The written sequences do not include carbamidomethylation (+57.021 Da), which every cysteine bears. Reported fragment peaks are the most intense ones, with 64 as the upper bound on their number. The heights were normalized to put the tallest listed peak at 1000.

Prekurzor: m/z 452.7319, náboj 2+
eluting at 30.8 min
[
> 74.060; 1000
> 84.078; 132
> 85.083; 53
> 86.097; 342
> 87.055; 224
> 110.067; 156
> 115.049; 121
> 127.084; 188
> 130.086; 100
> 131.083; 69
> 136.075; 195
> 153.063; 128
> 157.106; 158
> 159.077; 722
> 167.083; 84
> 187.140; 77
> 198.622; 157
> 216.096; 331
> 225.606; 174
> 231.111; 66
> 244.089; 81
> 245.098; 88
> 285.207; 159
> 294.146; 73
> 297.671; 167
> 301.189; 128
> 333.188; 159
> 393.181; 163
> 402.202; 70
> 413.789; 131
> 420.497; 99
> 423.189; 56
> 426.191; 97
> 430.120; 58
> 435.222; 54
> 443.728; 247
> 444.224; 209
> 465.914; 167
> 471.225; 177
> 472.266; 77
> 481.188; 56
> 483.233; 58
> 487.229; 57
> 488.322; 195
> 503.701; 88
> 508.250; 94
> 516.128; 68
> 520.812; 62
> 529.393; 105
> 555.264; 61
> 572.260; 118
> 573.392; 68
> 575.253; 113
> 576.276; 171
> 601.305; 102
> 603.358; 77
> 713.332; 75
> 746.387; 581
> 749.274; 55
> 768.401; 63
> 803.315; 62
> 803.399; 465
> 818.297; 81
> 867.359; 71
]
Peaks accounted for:
- y2 +WK, 333.188
- y4 +NE, 576.276
- y6 +GI, 746.387
- y7 +G, 803.399
- y7++, 402.202
- b2 +TG, 159.077
- b3 +G, 216.096
- b6 +INE, 572.260
- y1-NH3, 130.086
- b5-NH3, 426.191
- a1, 74.060
- a2, 131.083
- parent-H2O++, 443.728
- parent-NH3++, 444.224
- internal GG, 115.049
- internal NE, 244.089
- Imm-L/I, 86.097
- Imm-N, 87.055
Leading candidate: TGGINEWK
Confidence: very strong
Molecular formula: C40H61N11O13
Matched intensity: 52%
Bonds covered: 5 of 7
Protein match: 2-methylcitrate dehydratase (prpD, I3R9U2)
Position in protein: 192-199
Organism: Haloferax mediterranei
Order not shown by the fragments: N5-E6, W7-K8

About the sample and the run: Sampled organism(s): Haloferax mediterranei ATCC 33500. Recorded for this sample: strain: R-4 (ATCC 33500); material: membrane fraction (detergent micelles); genotype: wild type; treatment: anaerobic with 50 mM nitrate (denitrifying); time: 6 days anaerobic incubation; medium: 20% salt water with 0.5% yeast extract; extract: Triton X-100 solubilised membrane proteins; method: reversed-phase peptide LC, positive ESI QTOF, Auto MS/MS. The digest was prepared with trypsin. Fragmentation was done with CID.